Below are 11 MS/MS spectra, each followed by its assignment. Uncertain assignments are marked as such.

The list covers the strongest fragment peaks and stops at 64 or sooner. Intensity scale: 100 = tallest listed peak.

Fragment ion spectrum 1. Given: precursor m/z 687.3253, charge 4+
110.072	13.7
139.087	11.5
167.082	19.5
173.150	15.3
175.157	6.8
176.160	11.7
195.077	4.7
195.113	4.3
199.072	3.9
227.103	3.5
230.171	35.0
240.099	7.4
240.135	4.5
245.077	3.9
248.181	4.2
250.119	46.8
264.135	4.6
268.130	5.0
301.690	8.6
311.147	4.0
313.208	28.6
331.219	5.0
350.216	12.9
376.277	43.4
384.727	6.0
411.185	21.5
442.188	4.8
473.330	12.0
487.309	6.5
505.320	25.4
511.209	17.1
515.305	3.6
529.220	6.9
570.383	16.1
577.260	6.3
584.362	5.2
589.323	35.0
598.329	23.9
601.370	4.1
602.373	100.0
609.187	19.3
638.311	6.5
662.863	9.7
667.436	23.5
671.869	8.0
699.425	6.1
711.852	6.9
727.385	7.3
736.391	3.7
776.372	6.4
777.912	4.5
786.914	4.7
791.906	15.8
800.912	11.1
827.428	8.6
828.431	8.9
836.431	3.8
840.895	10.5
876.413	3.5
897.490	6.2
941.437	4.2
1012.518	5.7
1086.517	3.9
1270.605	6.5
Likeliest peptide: [TMT6plex]-T[Phospho]PSPK[TMT6plex]EEDEEAES[Phospho]PPEK[TMT6plex] - 85%; or [TMT6plex]-TPS[Phospho]PK[TMT6plex]EEDEEAES[Phospho]PPEK[TMT6plex] - 15%
Positional isomers that this scan does not fully resolve.
Chemical formula: C103[13C]12H185N22[15N]3O47P2
Mass error: +2.8 ppm
Share of listed intensity explained: 45%
Precursor neutral mass: 2745.272 Da
Fragment ions (top candidate):
m/z 230.171: whole tag
m/z 301.690: y3^2+
m/z 350.216: y4^2+
m/z 376.277: y1
m/z 384.727: y5-H3PO4^2+
m/z 411.185: b1
m/z 487.309: y2-H2O
m/z 505.320: y2
m/z 577.260: b3-H2O
m/z 584.362: y3-H2O
m/z 602.373: y3
m/z 662.863: b8-H3PO4^2+
m/z 699.425: y4
m/z 711.852: b8^2+
m/z 727.385: b9-H3PO4^2+
m/z 776.372: b9^2+
m/z 791.906: b10-H3PO4^2+
m/z 827.428: b11-H3PO4^2+
m/z 828.431: PK[TMT6plex]EED internal
m/z 840.895: b10^2+
m/z 876.413: b11^2+
m/z 897.490: y6-H3PO4

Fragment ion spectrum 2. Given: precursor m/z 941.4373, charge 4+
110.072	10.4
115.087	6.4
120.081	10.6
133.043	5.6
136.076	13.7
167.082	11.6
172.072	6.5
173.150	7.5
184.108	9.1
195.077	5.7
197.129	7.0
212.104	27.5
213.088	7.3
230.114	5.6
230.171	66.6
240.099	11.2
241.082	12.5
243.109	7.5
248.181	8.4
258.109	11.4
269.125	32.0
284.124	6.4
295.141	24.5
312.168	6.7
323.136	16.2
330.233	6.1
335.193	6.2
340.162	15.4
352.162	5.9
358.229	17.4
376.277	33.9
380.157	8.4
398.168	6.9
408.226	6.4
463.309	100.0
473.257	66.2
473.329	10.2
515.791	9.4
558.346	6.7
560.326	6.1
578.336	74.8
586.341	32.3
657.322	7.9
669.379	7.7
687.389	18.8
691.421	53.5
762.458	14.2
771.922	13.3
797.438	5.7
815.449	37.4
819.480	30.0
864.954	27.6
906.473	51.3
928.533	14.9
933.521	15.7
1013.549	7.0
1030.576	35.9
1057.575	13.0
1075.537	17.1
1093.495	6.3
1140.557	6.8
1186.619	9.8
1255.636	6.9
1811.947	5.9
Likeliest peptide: unassigned
Precursor neutral mass: 3761.720 Da

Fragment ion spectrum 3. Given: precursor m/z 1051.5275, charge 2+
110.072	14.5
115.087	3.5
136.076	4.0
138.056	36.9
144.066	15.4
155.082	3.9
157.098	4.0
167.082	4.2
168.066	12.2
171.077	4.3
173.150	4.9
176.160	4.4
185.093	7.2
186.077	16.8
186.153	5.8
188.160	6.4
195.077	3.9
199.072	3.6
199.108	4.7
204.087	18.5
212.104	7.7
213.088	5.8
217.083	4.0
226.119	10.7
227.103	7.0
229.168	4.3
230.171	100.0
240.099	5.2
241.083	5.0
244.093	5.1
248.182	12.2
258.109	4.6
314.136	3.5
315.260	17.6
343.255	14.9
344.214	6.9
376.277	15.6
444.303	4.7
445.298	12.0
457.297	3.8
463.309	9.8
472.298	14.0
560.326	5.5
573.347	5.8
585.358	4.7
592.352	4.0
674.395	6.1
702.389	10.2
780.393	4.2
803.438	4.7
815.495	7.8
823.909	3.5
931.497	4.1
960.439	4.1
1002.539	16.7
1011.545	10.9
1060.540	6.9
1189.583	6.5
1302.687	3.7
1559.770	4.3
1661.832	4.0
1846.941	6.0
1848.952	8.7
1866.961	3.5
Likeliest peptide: [TMT6plex]-IETQ[Deamidated]TQEEVRDS[Phospho]K[TMT6plex] - 99%
Chemical formula: C79[13C]8H147N20[15N]2O35P
Mass error: +2.8 ppm
Share of listed intensity explained: 46%
Precursor neutral mass: 2101.040 Da
Fragment ions:
m/z 230.171: whole tag
m/z 315.260: a1
m/z 343.255: b1
m/z 376.277: y1
m/z 444.303: a2
m/z 445.298: y2-H3PO4
m/z 472.298: b2
m/z 560.326: y3-H3PO4
m/z 573.347: b3
m/z 674.395: a4
m/z 702.389: b4
m/z 780.393: b11^2+
m/z 803.438: b5
m/z 815.495: y5-H3PO4
m/z 931.497: b6
m/z 1002.539: precursor-H3PO4^2+
m/z 1060.540: b7
m/z 1189.583: b8
m/z 1302.687: y9-H3PO4
m/z 1559.770: b11
m/z 1661.832: y12-H3PO4

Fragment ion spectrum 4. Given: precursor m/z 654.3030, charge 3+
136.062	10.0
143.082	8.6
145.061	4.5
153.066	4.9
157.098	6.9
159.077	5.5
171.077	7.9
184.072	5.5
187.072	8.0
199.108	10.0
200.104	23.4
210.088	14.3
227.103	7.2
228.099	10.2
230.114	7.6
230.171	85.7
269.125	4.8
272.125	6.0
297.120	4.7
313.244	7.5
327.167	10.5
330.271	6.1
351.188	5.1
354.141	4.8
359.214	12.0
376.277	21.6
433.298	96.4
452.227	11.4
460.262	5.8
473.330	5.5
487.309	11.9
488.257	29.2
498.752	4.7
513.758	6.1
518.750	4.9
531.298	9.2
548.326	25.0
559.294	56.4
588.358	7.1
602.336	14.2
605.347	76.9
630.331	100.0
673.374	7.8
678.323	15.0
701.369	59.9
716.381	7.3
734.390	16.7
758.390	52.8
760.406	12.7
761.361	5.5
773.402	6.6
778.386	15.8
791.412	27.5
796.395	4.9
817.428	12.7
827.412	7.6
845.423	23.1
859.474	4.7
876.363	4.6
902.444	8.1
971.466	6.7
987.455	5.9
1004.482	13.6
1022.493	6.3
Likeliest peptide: [TMT6plex]-EEAAAGSGS[Phospho]TGEGDGK[TMT6plex] - 80%; or [TMT6plex]-EEAAAGSGST[Phospho]GEGDGK[TMT6plex] - 15%
Positional isomers that this scan does not fully resolve.
Precursor neutral mass: 1959.887 Da
Fragment ions (top candidate):
m/z 143.082: AA internal
m/z 145.061: GS internal
m/z 159.077: TG internal
m/z 187.072: GE internal
m/z 200.104: AAG internal
m/z 230.171: whole tag
m/z 272.125: EAA internal
m/z 359.214: b1
m/z 376.277: y1
m/z 433.298: y2
m/z 460.262: a2
m/z 488.257: b2
m/z 531.298: a3
m/z 548.326: y3
m/z 559.294: b3
m/z 602.336: a4
m/z 605.347: y4
m/z 630.331: b4
m/z 673.374: a5
m/z 701.369: b5
m/z 716.381: y5-H2O
m/z 734.390: y5
m/z 758.390: b6
m/z 773.402: y6-H2O
m/z 791.412: y6
m/z 817.428: a7
m/z 827.412: b7-H2O
m/z 845.423: b7
m/z 902.444: b8
m/z 971.466: b9-H3PO4

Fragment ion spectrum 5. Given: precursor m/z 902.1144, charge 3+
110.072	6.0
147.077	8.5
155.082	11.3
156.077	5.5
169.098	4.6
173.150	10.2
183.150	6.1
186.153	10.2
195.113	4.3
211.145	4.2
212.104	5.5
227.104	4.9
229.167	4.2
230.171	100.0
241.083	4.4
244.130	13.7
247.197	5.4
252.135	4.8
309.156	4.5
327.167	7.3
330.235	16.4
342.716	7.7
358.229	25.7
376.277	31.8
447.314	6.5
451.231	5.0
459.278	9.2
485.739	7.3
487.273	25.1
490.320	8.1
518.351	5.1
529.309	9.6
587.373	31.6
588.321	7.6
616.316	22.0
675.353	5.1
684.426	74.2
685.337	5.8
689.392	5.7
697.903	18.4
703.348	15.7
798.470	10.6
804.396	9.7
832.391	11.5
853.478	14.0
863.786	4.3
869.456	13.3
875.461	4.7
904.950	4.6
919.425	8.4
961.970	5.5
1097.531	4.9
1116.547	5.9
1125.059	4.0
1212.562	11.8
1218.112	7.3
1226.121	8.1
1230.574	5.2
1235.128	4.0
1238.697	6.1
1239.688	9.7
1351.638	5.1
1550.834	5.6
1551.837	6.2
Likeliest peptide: [TMT6plex]-QEESES[Phospho]PVDRPLTENPPNK[TMT6plex] - 99%
Chemical formula: C106[13C]8H185N28[15N]2O43P
Mass error: +2.0 ppm
Share of listed intensity explained: 72%
Precursor neutral mass: 2703.321 Da
Fragment ions:
m/z 183.150: PL-CO internal
m/z 195.113: PP internal
m/z 211.145: PL internal
m/z 212.104: NP internal
m/z 230.171: whole tag
m/z 309.156: NPP internal
m/z 330.235: a1
m/z 342.716: y4^2+
m/z 358.229: b1
m/z 376.277: y1
m/z 459.278: a2
m/z 487.273: b2
m/z 490.320: y2
m/z 587.373: y3
m/z 588.321: a3
m/z 616.316: b3
m/z 675.353: a4
m/z 684.426: y4
m/z 685.337: b4-H2O
m/z 689.392: y10-NH3^2+
m/z 697.903: y10^2+
m/z 703.348: b4
m/z 798.470: y5
m/z 804.396: a5
m/z 832.391: b5
m/z 853.478: y13^2+
m/z 869.456: precursor-H3PO4^3+
m/z 904.950: b14-H3PO4^2+
m/z 961.970: b15-H3PO4^2+
m/z 1097.531: b8-H3PO4
m/z 1125.059: y18-H3PO4^2+
m/z 1212.562: b9-H3PO4
m/z 1238.697: y9

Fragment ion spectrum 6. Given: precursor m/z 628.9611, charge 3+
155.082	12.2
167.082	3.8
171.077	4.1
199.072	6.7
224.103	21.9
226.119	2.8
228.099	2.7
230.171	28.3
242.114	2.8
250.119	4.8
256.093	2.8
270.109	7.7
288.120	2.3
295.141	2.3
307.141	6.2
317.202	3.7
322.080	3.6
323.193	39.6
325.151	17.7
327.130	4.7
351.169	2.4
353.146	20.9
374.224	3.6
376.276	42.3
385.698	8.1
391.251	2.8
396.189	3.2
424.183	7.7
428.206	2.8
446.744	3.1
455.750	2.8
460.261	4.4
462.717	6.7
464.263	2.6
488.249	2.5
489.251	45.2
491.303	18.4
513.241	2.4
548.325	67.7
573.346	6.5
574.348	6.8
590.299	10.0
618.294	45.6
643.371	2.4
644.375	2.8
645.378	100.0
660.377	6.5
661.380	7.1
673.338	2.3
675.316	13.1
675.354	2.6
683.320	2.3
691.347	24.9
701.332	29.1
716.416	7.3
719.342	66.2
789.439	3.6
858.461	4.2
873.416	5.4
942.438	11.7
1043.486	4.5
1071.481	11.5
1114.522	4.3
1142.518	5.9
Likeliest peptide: [TMT6plex]-SGDETPGS[Phospho]EAPGDK[TMT6plex] - 90%; or [TMT6plex]-SGDET[Phospho]PGSEAPGDK[TMT6plex] - 10%
Positional isomers that this scan does not fully resolve.
Chemical formula: C69[13C]8H124N17[15N]2O33P
Mass error: +3.1 ppm
Share of listed intensity explained: 73%
Precursor neutral mass: 1883.861 Da
Fragment ions (top candidate):
m/z 155.082: PG internal
m/z 226.119: APG internal
m/z 230.171: whole tag
m/z 270.109: PGD internal
m/z 317.202: b1
m/z 322.080: PGS[Phospho] internal
m/z 323.193: y4^2+
m/z 374.224: b2
m/z 376.276: y1
m/z 489.251: b3
m/z 491.303: y2
m/z 548.325: y3
m/z 590.299: a4
m/z 618.294: b4
m/z 645.378: y4
m/z 691.347: a5
m/z 701.332: b5-H2O
m/z 716.416: y5
m/z 719.342: b5
m/z 873.416: b7
m/z 942.438: b8-H3PO4
m/z 1071.481: b9-H3PO4
m/z 1142.518: b10-H3PO4

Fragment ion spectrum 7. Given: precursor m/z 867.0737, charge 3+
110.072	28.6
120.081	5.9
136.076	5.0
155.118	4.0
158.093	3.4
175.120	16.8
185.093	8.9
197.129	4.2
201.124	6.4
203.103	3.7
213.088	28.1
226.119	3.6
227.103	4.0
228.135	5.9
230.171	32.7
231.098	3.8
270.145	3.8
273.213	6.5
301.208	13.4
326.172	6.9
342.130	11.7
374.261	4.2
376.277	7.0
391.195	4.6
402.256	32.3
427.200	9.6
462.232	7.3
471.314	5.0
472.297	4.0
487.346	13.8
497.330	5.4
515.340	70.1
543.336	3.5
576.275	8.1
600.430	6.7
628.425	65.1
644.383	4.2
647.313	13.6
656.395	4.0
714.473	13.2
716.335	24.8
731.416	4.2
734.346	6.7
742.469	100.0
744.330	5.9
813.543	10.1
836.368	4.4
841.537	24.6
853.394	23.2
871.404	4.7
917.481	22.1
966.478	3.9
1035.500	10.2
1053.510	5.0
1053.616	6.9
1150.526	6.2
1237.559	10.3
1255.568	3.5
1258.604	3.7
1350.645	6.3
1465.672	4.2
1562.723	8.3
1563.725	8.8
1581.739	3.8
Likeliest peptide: [TMT6plex]-ATLLNVPDLS[Phospho]DSIHS[Phospho]ANASER - 80%; or [TMT6plex]-ATLLNVPDLS[Phospho]DS[Phospho]IHSANASER - 15%; or [TMT6plex]-ATLLNVPDLSDS[Phospho]IHS[Phospho]ANASER - 5%
Positional isomers that this scan does not fully resolve.
Precursor neutral mass: 2598.199 Da
Fragment ions (top candidate):
m/z 110.072: imm H
m/z 158.093: y1-NH3
m/z 175.120: y1
m/z 185.093: PD-CO internal
m/z 197.129: VP internal
m/z 201.124: SI internal
m/z 213.088: PD internal
m/z 228.135: LN internal
m/z 230.171: whole tag
m/z 273.213: a1
m/z 301.208: b1
m/z 326.172: PDL internal
m/z 374.261: a2
m/z 391.195: y3
m/z 402.256: b2
m/z 427.200: y8-H3PO4^2+
m/z 462.232: y4
m/z 487.346: a3
m/z 497.330: b3-H2O
m/z 515.340: b3
m/z 576.275: y5
m/z 600.430: a4
m/z 628.425: b4
m/z 647.313: y6
m/z 714.473: a5
m/z 716.335: y7-H3PO4
m/z 742.469: b5
m/z 813.543: a6
m/z 841.537: b6
m/z 853.394: y8-H3PO4
m/z 966.478: y9-H3PO4
m/z 1053.510: y10-H3PO4
m/z 1053.616: b8

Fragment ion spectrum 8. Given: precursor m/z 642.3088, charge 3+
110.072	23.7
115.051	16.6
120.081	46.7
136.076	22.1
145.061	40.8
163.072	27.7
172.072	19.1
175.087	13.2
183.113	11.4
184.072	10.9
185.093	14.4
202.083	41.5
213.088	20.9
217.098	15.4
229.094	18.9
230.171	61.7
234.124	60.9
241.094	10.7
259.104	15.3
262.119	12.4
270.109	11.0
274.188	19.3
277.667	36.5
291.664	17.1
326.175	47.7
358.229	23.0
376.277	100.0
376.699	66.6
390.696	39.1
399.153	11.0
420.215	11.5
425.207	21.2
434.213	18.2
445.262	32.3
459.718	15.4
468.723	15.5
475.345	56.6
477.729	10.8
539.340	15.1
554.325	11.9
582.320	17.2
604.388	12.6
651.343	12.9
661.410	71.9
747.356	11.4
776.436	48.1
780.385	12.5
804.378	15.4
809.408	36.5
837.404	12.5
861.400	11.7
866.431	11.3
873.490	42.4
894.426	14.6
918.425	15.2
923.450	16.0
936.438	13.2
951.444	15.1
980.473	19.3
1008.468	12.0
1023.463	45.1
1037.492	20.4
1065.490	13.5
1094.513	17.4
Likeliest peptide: [TMT6plex]-QSHS[Phospho]ESSPDGEVK[TMT6plex] - 98%
Chemical formula: C71[13C]8H128N19[15N]2O32P
Mass error: +3.4 ppm
Share of listed intensity explained: 43%
Precursor neutral mass: 1923.905 Da
Fragment ions:
m/z 110.072: imm H
m/z 230.171: whole tag
m/z 270.109: PDG internal
m/z 291.664: b3^2+
m/z 326.175: b4-H3PO4^2+
m/z 358.229: b1
m/z 376.277: y1
m/z 390.696: b5-H3PO4^2+
m/z 399.153: PDGE internal
m/z 434.213: b6-H3PO4^2+
m/z 445.262: b2
m/z 475.345: y2
m/z 477.729: b7-H3PO4^2+
m/z 554.325: a3
m/z 582.320: b3
m/z 604.388: y3
m/z 651.343: b4-H3PO4
m/z 661.410: y4
m/z 776.436: y5
m/z 780.385: b5-H3PO4
m/z 873.490: y6

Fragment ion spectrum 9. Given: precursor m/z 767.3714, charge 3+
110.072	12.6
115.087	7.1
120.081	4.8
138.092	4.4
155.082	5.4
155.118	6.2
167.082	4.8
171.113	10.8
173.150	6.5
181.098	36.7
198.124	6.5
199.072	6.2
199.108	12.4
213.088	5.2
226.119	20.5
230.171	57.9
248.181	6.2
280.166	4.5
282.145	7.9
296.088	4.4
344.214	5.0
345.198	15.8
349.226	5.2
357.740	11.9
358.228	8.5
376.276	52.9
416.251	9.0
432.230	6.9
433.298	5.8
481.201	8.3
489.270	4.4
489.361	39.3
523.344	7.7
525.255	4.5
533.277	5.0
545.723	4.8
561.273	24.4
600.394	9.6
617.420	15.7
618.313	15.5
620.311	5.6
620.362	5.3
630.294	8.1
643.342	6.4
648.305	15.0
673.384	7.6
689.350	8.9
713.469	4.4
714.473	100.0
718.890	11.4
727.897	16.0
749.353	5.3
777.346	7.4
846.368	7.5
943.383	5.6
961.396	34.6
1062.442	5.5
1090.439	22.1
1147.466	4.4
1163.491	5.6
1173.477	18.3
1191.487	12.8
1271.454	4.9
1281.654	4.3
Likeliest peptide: [TMT6plex]-DSESES[Phospho]DETPTVPQLK[TMT6plex] - 98%
Chemical formula: C88[13C]8H157N20[15N]2O40P
Mass error: +2.2 ppm
Share of listed intensity explained: 68%
Precursor neutral mass: 2299.092 Da
Fragment ions:
m/z 171.113: TP-CO internal
m/z 181.098: TP-H2O internal
m/z 198.124: PQ-CO internal
m/z 199.108: TP internal
m/z 226.119: PQ internal
m/z 230.171: whole tag
m/z 345.198: b1
m/z 349.226: y4-NH3^2+
m/z 357.740: y4^2+
m/z 376.276: y1
m/z 432.230: b2
m/z 489.361: y2
m/z 533.277: a3
m/z 561.273: b3
m/z 600.394: y3-NH3
m/z 617.420: y3
m/z 620.311: a4
m/z 630.294: b4-H2O
m/z 648.305: b4
m/z 714.473: y4
m/z 749.353: a5
m/z 777.346: b5
m/z 846.368: b6-H3PO4
m/z 961.396: b7-H3PO4
m/z 1090.439: b8-H3PO4
m/z 1191.487: b9-H3PO4
m/z 1271.454: b9-H2O

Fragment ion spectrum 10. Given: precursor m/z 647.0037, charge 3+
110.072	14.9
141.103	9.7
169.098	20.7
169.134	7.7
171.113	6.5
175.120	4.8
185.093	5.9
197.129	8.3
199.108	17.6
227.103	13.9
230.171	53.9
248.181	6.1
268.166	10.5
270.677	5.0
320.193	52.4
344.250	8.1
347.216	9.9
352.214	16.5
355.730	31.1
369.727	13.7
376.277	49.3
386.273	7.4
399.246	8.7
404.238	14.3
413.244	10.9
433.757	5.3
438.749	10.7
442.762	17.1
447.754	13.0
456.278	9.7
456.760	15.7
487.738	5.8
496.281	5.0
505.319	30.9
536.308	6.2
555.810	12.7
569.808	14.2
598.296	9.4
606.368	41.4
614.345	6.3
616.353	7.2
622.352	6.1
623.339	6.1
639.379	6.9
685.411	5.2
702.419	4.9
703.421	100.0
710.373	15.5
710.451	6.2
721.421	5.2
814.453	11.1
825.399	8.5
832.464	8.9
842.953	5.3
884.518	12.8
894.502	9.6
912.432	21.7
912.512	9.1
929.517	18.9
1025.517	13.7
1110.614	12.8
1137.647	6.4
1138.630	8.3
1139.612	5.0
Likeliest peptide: [TMT6plex]-RSPS[Phospho]VSSPEPTEK[TMT6plex] - 95%
Chemical formula: C74[13C]8H138N19[15N]2O30P
Mass error: +1.4 ppm
Share of listed intensity explained: 57%
Precursor neutral mass: 1937.989 Da
Fragment ions:
m/z 171.113: PT-CO internal
m/z 185.093: SP internal
m/z 199.108: PT internal
m/z 227.103: PE internal
m/z 230.171: whole tag
m/z 320.193: b4-H3PO4^2+
m/z 352.214: y4^2+
m/z 369.727: b5-H3PO4^2+
m/z 376.277: y1
m/z 386.273: b1
m/z 413.244: b6-H3PO4^2+
m/z 456.278: b2-NH3
m/z 456.760: b7-H3PO4^2+
m/z 505.319: y2
m/z 569.808: b9-H3PO4^2+
m/z 606.368: y3
m/z 614.345: precursor-H3PO4^3+
m/z 639.379: b4-H3PO4
m/z 685.411: y4-H2O
m/z 703.421: y4
m/z 814.453: y5-H2O
m/z 832.464: y5
m/z 912.512: b7-H3PO4
m/z 929.517: y6

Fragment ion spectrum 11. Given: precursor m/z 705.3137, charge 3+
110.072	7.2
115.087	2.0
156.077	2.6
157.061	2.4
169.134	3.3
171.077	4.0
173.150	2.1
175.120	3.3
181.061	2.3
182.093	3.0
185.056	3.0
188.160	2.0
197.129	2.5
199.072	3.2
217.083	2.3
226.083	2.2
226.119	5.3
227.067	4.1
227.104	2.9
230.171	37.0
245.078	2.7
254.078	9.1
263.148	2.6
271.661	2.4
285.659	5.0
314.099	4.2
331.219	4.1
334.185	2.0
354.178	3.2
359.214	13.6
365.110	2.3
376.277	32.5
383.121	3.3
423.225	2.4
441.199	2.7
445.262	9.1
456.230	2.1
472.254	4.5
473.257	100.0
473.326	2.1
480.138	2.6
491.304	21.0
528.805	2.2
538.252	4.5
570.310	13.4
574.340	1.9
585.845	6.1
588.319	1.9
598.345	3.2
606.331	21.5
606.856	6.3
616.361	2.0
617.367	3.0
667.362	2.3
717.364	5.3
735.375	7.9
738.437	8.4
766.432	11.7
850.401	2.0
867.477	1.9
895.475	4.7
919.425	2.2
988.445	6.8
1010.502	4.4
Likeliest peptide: [TMT6plex]-ENPPVEDSS[Phospho]DEDDK[TMT6plex] - 60%; or [TMT6plex]-ENPPVEDS[Phospho]SDEDDK[TMT6plex] - 35%
Positional isomers that this scan does not fully resolve.
Precursor neutral mass: 2112.919 Da
Fragment ions (top candidate):
m/z 169.134: PV-CO internal
m/z 197.129: PV internal
m/z 217.083: ED-CO internal
m/z 227.067: ED-H2O internal
m/z 230.171: whole tag
m/z 245.078: ED internal
m/z 331.219: a1
m/z 359.214: b1
m/z 376.277: y1
m/z 423.225: PPVE internal
m/z 441.199: PVED internal
m/z 445.262: a2
m/z 456.230: b2-NH3
m/z 473.257: b2
m/z 491.304: y2
m/z 538.252: PPVED internal
m/z 570.310: b3
m/z 588.319: y3-H2O
m/z 606.331: y3
m/z 667.362: b4
m/z 717.364: y4-H2O
m/z 735.375: y4
m/z 738.437: a5
m/z 766.432: b5
m/z 850.401: y5
m/z 867.477: a6
m/z 895.475: b6
m/z 919.425: y6-H3PO4
m/z 1010.502: b7

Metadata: The sample derives from Mus musculus.